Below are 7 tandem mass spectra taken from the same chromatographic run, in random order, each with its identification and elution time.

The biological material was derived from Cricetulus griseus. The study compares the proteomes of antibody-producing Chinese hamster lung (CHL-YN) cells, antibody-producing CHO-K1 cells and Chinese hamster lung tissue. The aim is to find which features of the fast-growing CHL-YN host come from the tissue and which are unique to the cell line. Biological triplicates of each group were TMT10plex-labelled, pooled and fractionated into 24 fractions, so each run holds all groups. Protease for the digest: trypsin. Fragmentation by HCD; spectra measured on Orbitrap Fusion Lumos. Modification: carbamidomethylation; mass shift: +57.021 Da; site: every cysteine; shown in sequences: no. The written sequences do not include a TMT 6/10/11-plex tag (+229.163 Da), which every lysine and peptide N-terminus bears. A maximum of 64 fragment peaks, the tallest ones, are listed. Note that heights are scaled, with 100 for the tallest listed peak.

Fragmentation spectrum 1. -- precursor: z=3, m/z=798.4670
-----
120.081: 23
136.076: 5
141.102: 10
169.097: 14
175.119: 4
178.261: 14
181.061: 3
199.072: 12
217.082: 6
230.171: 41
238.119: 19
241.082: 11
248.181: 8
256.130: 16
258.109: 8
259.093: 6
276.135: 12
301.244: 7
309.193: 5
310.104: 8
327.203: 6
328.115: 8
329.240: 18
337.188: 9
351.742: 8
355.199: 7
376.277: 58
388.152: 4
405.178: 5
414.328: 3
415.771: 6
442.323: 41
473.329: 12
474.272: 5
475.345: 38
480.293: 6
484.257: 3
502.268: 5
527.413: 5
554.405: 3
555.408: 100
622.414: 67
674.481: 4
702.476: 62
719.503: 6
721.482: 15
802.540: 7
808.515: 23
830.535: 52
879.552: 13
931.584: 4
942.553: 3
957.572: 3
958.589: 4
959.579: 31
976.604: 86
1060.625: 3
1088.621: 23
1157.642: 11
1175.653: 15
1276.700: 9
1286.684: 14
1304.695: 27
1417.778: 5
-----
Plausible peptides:
1. VLIFQEESEIPASVFVK: 99%
Fragment ions: 120.081 = F immonium, 141.102 = internal-PA-CO, 169.097 = internal-PA, 199.072 = internal-ES-H2O, 217.082 = internal-ES, 230.171 = intact tag, 238.119 = internal-PAS-H2O, 241.082 = internal-EE-H2O, 256.130 = internal-PAS, 258.109 = internal-QE, 259.093 = internal-EE, 276.135 = internal-FQ, 301.244 = a1, 329.240 = b1, 355.199 = internal-PASV, 376.277 = y1, 405.178 = internal-FQE, 414.328 = a2, 442.323 = b2, 475.345 = y2, 480.293 = y7-NH3(2+), 502.268 = internal-PASVF, 527.413 = a3, 555.408 = b3, 622.414 = y3, 674.481 = a4, 702.476 = b4, 721.482 = y4, 802.540 = a5, 808.515 = y5, 830.535 = b5, 879.552 = y6, 931.584 = a6, 942.553 = b6-NH3, 958.589 = y7-H2O, 959.579 = b6, 976.604 = y7, 1060.625 = a7, 1088.621 = b7, 1157.642 = b8-H2O, 1175.653 = b8, 1276.700 = a9, 1286.684 = b9-H2O, 1304.695 = b9, 1417.778 = b10
Elution time: 77.3 minutes

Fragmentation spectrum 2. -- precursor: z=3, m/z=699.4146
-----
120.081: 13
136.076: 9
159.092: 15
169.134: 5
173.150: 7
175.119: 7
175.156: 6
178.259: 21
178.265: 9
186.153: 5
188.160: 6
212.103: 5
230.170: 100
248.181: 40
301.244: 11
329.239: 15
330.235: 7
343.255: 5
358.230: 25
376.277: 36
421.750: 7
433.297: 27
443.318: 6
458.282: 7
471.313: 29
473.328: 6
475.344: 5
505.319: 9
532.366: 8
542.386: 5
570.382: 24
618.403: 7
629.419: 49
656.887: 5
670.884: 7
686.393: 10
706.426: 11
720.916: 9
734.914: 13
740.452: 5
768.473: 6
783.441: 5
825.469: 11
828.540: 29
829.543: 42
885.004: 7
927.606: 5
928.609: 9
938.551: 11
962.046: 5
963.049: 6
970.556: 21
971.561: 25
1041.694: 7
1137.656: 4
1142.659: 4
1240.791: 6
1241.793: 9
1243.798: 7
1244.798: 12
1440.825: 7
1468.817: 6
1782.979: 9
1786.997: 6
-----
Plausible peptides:
1. VELDRLPTWQPVGK: 99%
Fragment ions: 159.092 = W immonium, 230.170 = intact tag, 301.244 = a1, 329.239 = b1, 376.277 = y1, 421.750 = b5(2+), 433.297 = y2, 458.282 = b2, 532.366 = y3, 629.419 = y4, 686.393 = b4, 740.452 = y5-NH3, 825.469 = b5-NH3, 938.551 = b6-NH3
Elution time: 63.1 minutes

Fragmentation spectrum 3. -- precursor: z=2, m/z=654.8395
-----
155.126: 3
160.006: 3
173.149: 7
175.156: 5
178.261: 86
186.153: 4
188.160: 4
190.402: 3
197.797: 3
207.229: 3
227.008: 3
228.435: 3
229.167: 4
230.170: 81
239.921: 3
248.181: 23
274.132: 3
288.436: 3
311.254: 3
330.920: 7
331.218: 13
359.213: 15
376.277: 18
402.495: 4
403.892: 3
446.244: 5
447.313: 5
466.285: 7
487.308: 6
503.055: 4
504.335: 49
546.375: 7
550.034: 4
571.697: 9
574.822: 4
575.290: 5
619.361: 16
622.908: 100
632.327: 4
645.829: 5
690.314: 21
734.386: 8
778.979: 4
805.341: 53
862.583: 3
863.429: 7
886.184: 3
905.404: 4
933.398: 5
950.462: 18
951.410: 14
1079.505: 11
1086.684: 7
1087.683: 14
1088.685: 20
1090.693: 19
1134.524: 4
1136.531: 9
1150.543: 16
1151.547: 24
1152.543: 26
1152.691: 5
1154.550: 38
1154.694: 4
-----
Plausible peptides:
1. ESEDDQK: 99%
Fragment ions: 230.170 = intact tag, 331.218 = a1, 359.213 = b1, 376.277 = y1, 446.244 = b2, 487.308 = y2-NH3, 504.335 = y2, 575.290 = b3, 619.361 = y3, 645.829 = precursor-H2O(2+), 690.314 = b4, 734.386 = y4, 805.341 = b5, 863.429 = y5, 905.404 = a6, 933.398 = b6, 950.462 = y6
Elution time: 21.7 minutes

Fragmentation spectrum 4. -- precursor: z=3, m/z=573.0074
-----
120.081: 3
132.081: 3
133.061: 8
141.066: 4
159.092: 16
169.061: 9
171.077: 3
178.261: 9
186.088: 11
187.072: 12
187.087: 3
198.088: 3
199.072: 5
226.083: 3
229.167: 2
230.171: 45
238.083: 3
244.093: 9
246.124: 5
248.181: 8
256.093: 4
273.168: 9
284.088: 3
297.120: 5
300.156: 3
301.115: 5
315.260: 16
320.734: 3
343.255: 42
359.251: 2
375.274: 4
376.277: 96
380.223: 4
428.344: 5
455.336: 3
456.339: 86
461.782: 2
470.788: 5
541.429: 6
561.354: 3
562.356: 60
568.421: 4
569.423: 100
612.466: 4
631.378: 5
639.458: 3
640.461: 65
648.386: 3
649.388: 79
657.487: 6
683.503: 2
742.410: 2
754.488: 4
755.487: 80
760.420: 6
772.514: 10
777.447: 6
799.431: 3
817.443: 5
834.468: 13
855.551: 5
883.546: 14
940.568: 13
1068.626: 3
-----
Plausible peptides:
1. ILLADQGQSWK: 99%
Fragment ions: 159.092 = W immonium, 186.088 = internal-QG, 187.072 = internal-AD, 230.171 = intact tag, 244.093 = internal-DQ, 273.168 = y2-NH3(2+), 300.156 = internal-LAD, 301.115 = internal-DQG, 315.260 = a1, 343.255 = b1, 359.251 = y1-NH3, 376.277 = y1, 380.223 = y4-H2O(2+), 428.344 = a2, 456.339 = b2, 541.429 = a3, 562.356 = y2, 569.423 = b3, 612.466 = a4, 631.378 = y3-H2O, 640.461 = b4, 649.388 = y3, 755.487 = b5, 760.420 = y4-NH3, 777.447 = y4, 817.443 = y5-NH3, 834.468 = y5, 855.551 = a6, 883.546 = b6, 940.568 = b7, 1068.626 = b8
Elution time: 63.2 minutes

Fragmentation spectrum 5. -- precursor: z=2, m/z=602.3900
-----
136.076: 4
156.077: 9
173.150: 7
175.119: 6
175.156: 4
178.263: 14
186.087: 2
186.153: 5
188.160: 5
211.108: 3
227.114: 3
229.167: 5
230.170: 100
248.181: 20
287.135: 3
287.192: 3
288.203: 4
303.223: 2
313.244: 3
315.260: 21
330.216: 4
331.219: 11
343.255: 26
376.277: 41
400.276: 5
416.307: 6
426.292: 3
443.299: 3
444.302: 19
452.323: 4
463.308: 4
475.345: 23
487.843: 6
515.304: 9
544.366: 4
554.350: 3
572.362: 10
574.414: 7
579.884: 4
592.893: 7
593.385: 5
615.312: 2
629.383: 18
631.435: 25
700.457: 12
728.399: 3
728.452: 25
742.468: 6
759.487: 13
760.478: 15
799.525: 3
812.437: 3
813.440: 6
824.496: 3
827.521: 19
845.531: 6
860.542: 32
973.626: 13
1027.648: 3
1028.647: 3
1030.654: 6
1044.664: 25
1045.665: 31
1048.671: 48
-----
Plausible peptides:
1. TIPTVSK: 85%
2. something unlisted: 15%
Fragment ions: 230.170 = intact tag, 303.223 = a1, 331.219 = b1, 376.277 = y1, 416.307 = a2, 426.292 = b2-H2O, 444.302 = b2, 463.308 = y2, 544.366 = y3-H2O, 593.385 = precursor-H2O(2+), 742.468 = y5-H2O, 760.478 = y5
Elution time: 44.9 minutes

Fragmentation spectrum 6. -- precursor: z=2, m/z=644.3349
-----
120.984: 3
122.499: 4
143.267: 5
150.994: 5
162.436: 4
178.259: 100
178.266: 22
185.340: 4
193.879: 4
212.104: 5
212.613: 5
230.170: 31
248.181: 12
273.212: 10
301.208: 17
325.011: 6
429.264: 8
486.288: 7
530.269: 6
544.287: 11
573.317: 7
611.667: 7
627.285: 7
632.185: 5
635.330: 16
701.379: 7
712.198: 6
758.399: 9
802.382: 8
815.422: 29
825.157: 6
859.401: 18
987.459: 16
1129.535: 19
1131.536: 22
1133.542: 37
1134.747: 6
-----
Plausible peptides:
1. AQGSAGGGPGGSR: 99%
Fragment ions: 212.104 = internal-GGP, 230.170 = intact tag, 273.212 = a1, 301.208 = b1, 429.264 = b2, 486.288 = b3, 530.269 = y6, 573.317 = b4, 627.285 = y8-NH3, 635.330 = precursor-H2O(2+), 701.379 = b6, 758.399 = b7, 802.382 = y10, 815.422 = b8, 859.401 = y11, 987.459 = y12
Elution time: 13.1 minutes

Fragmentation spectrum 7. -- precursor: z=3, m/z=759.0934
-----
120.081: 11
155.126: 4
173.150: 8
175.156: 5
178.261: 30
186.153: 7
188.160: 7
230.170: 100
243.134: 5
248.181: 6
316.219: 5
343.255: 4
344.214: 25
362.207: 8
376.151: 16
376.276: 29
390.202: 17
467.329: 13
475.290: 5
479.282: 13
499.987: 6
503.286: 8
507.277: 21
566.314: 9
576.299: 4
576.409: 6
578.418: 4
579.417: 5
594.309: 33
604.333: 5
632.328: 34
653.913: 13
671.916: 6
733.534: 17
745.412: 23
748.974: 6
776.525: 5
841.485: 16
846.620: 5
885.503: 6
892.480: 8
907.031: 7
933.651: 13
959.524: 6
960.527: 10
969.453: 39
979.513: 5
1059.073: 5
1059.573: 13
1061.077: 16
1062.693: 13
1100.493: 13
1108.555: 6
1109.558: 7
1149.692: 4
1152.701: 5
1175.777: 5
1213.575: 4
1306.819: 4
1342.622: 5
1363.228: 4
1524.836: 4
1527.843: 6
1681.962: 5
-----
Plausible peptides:
1. NYSPYDMLESIKK: 99%
Fragment ions: 230.170 = intact tag, 243.134 = internal-LE, 316.219 = a1, 344.214 = b1, 376.151 = internal-PYD, 376.276 = y1, 467.329 = y4(2+), 479.282 = a2, 507.277 = b2, 566.314 = a3, 576.299 = b3-H2O, 594.309 = b3, 653.913 = y7(2+), 733.534 = y2, 841.485 = y10(2+), 846.620 = y3, 933.651 = y4, 969.453 = b6, 1062.693 = y5, 1100.493 = b7, 1175.777 = y6, 1213.575 = b8, 1306.819 = y7, 1342.622 = b9, 1681.962 = y10
Elution time: 67.4 minutes